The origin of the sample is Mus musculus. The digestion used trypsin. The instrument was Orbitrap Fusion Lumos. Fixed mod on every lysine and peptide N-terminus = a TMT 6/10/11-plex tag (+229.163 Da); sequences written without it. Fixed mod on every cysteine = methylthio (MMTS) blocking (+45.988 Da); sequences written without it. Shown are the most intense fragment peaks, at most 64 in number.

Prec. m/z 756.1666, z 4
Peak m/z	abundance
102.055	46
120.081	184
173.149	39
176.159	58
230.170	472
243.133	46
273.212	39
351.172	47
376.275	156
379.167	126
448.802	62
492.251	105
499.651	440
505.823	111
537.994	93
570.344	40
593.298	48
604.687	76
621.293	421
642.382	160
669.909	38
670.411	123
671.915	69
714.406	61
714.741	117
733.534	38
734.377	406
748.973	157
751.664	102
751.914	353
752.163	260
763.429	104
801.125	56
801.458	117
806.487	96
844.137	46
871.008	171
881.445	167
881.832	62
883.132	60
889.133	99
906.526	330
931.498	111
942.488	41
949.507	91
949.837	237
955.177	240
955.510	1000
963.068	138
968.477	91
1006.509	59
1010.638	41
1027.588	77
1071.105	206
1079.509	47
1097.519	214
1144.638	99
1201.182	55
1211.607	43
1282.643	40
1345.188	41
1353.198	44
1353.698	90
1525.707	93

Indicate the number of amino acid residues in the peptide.
17 residues long.

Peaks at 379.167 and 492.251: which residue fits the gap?
A gap of 113.084 fits leucine or isoleucine (L/I), residue mass 113.084.

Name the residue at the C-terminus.
Lysine, i.e. K.

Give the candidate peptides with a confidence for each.
- CLELFSELAEDKENYKK (firm, 99%)

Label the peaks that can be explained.
ion	m/z
E immonium	102.055
F immonium	120.081
whole tag	230.170
internal LE	243.133
a1	351.172
y1	376.275
b1	379.167
y3²⁺	448.802
b2	492.251
y6³⁺	499.651
y4²⁺	505.823
y7³⁺	537.994
y5²⁺	570.344
a3	593.298
y9³⁺	604.687
b3	621.293
y10³⁺	642.382
y12³⁺	714.406
y12³⁺+i	714.741
y2	733.534
b4	734.377
y6²⁺	748.973
prec-H2O⁴⁺	751.664
prec-NH3⁴⁺	751.914
prec-NH3⁴⁺+i	752.163
y13³⁺	763.429
y14³⁺	801.125
y14³⁺+i	801.458
y7²⁺	806.487
y15³⁺	844.137
y8²⁺	871.008
b5	881.445
y16³⁺	881.832
y9²⁺	906.526
y10²⁺	963.068
b6	968.477
b13²⁺	1006.509
y4	1010.638
y11²⁺	1027.588
y12²⁺	1071.105
b7-H2O	1079.509
b7	1097.519
y13²⁺	1144.638
y14²⁺	1201.182
b11	1525.707

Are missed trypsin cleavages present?
Missed after K12 and K16; count 2.

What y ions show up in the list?
y1, y2, y3, y4, y5, y6, y7, y8, y9, y10, y11, y12, y13, y14, y15 and y16.